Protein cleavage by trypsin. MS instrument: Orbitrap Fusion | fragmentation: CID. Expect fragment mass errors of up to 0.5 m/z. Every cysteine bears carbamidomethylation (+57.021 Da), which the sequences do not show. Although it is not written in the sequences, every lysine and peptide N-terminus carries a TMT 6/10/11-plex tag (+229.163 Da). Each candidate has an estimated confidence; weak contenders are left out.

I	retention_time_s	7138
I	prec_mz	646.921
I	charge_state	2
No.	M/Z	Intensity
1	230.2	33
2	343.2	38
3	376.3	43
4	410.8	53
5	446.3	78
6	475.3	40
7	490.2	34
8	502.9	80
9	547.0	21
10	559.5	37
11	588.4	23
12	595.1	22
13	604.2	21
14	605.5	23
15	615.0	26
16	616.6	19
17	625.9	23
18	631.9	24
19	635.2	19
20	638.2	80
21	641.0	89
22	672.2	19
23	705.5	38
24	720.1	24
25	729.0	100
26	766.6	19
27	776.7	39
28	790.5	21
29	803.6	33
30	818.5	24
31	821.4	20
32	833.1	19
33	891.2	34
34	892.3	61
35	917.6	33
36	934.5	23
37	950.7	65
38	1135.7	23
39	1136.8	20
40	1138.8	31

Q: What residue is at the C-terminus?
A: Lysine, symbol K.

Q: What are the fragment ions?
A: 376.3 y1, 475.3 y2, 588.4 y3, 803.6 y5, 950.7 y6, 343.2 b1, 705.5 b4, 818.5 b5, 917.6 b6, 790.5 a5, 638.2 precursor-H2O++

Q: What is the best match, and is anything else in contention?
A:
#1 LFNTIVK [99%]

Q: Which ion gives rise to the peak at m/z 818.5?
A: The ion observed at m/z 818.5 is b5. It represents the first 5 residues (LFNTI), charge 1+.

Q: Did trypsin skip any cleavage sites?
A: No site was missed.

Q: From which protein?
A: Ras GTPase-activating protein 2 (RASA2, Q15283), residues 463 to 469.